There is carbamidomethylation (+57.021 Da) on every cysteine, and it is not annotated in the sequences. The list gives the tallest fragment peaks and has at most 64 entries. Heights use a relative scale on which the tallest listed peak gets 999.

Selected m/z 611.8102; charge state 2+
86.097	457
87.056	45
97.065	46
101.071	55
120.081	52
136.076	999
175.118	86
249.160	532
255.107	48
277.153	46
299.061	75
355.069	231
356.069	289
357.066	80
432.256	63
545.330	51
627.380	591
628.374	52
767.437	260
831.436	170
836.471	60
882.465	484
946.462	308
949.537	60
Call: YLDGM(ox)PELLR, high, 90%
Molecular formula: C54H87N13O17S | Calculated monoisotopic mass: 1221.6064 Da | Precursor mass error: -0.4 ppm | Share of listed intensity explained: 76% | Cleavages seen: 4 of 9 | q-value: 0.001 | Protein: Haloacid dehalogenase-like hydrolase (CHLRE_13g563200v5, A8HR96) | Order taken from the database: Y1-L2, G4-M5, P6-L9
Explained peaks:
136.076,Y immonium
627.380,y5
249.160,a2
882.465,y8-CH4SO
86.097,L/I immonium
946.462,y8
767.437,y7-CH4SO
831.436,y7
175.118,y1
277.153,b2

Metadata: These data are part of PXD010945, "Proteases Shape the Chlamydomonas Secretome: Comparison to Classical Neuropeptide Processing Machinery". The sample is from Chlamydomonas reinhardtii. Sample details: material: soluble secretome of mating gametes; extract: SDS-PAGE gel slice, tryptic digest. For digestion, trypsin was used. Which instrument? Orbitrap Fusion.